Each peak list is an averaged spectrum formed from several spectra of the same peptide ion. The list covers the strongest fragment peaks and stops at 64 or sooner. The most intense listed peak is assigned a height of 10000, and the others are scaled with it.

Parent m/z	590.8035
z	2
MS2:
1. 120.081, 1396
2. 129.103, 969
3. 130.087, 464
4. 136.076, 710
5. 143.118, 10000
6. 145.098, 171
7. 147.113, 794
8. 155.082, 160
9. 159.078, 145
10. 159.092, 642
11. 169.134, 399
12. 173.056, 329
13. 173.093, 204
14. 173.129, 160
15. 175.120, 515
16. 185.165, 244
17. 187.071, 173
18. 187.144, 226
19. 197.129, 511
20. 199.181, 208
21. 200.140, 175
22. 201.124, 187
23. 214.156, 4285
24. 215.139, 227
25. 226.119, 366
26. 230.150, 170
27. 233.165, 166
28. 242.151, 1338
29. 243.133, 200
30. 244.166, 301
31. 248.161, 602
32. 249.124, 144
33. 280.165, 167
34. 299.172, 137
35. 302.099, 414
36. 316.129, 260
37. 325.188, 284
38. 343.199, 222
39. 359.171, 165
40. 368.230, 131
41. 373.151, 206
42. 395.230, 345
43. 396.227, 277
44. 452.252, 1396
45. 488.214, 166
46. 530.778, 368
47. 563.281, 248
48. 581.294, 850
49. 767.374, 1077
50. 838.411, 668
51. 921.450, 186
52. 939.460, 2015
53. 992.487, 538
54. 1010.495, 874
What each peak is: [(147.11, "y1 +K"), (248.16, "y2 +T"), (395.23, "y3 +F"), (452.25, "y4 +G"), (581.29, "y5 +E"), (767.37, "y6 +W"), (838.41, "y7 +A"), (939.46, "y8 +T"), (1010.50, "y9 +A"), (242.15, "b2 +(+57.02)-LA"), (343.20, "b3 +T"), (129.10, "y1-H2O"), (130.09, "y1-NH3"), (230.15, "y2-H2O"), (563.28, "y5-H2O"), (921.45, "y8-H2O"), (992.49, "y9-H2O"), (325.19, "b3-H2O"), (396.23, "b4-H2O"), (143.12, "a1"), (214.16, "a2"), (145.10, "int AT-CO"), (155.08, "int AT-H2O"), (159.08, "int EG-CO"), (173.09, "int AT"), (187.07, "int EG"), (249.12, "int FT"), (316.13, "int WE"), (359.17, "int TAW"), (373.15, "int WEG"), (488.21, "int TAWE"), (120.08, "imm F"), (159.09, "imm W")]
Call: (+57.02)-LATAWEGFTK
Confidence in the match: 0.99
Monoisotopic mass: 1179.5924 Da | Protein match: Formate acetyltransferase 1 (pflB, P09373) | Position in protein: 8-17 | Protein's organism: Escherichia coli

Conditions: The sample is from Escherichia coli. Fragmented using HCD.